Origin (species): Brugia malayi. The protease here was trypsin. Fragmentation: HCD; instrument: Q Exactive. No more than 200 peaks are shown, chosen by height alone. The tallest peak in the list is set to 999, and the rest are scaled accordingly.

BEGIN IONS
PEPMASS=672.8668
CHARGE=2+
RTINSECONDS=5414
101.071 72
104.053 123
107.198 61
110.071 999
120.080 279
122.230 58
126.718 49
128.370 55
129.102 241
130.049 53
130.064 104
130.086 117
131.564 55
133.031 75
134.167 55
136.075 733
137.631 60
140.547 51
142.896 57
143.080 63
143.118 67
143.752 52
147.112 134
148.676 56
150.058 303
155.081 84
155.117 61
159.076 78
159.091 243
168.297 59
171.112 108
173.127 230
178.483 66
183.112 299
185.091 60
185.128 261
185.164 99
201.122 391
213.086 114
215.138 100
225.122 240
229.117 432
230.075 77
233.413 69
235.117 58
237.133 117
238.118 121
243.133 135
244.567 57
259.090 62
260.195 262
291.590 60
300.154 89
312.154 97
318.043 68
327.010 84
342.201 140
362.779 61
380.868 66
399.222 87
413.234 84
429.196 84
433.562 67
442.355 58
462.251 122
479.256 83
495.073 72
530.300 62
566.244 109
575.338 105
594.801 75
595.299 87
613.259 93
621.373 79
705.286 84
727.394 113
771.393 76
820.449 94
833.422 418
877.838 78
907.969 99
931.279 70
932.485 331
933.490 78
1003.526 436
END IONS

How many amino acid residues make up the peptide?
Its length is 12 residues.

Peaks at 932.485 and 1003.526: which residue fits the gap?
Measured gap 71.041 versus residue mass 71.037: a match to alanine (A).

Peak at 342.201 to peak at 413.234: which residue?
Difference 71.033, in line with alanine (A) (residue mass 71.037).

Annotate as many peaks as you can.
- y1 +K, 147.112
- y2 +L, 260.195
- y4 +SD, 462.251
- y5 +L, 575.338
- y7 +EE, 833.422
- y8 +V, 932.485
- y9 +A, 1003.526
- b2 +LD, 229.117
- b3 +I, 342.201
- b4 +A, 413.234
- y1-H2O, 129.102
- y1-NH3, 130.086
- a2, 201.122
- int(DIA), 300.154
- int(DIAV), 399.222
- int(AVEE), 429.196
- y8 iso1, 933.490

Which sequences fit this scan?
LDIAVEELSDLK, probability 99%

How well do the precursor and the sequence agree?
Theory gives m/z 672.8665; the error is then +0.5 ppm.